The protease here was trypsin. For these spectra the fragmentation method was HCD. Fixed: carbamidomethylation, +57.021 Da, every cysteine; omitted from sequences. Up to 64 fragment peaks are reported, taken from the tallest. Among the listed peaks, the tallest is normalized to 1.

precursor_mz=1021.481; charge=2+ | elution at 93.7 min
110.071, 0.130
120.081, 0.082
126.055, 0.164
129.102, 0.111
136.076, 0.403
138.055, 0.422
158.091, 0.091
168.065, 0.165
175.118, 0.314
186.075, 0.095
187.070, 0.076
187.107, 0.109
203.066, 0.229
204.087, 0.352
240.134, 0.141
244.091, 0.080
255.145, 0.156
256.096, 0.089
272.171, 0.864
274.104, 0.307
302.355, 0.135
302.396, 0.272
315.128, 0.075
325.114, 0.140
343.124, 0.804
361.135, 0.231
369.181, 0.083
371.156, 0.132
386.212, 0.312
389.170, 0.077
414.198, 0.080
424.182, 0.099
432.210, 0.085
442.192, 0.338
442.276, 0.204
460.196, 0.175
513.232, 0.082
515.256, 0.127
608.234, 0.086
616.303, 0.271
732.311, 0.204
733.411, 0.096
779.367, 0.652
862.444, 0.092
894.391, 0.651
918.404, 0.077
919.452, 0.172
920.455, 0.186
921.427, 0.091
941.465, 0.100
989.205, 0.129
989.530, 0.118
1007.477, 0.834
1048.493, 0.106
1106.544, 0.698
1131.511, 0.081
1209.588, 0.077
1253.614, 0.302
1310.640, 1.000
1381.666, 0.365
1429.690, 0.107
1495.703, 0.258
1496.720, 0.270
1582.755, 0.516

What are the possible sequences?
1. SDASVSNAGFVIDYTENPR	0.99

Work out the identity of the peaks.
y11	1310.640
y2	272.171
y8	1007.477
b4-H2O	343.124
y9	1106.544
y6	779.367
y7	894.391
y14	1582.755
imm. Y	136.076
y12	1381.666
b5-H2O	442.192
y1	175.118
y3	386.212
b3	274.104
y10	1253.614
y5	616.303
y13 M+1	1496.720
y13	1495.703
b4	361.135
b2	203.066
b8	732.311
y17 2+	920.455
b5	460.196
y2-NH3	255.145
y4	515.256
int SV	187.107
y1-NH3	158.091
b3-H2O	256.096
a5	432.210
y3-NH3	369.181
imm. F	120.081
b12-NH3	1131.511
int EN	244.091
b10-H2O	918.404
int DA	187.070

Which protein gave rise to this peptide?
CUB and Sushi multiple domains 2 (Csmd2, V9GX34, Mus musculus), residues 1582 to 1600; the same sequence is also encoded elsewhere (other genes: 1).

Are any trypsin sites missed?
Zero missed sites.

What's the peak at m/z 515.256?
mz=515.256; ion=y4; description=the last 4 residues (ENPR), charge 1+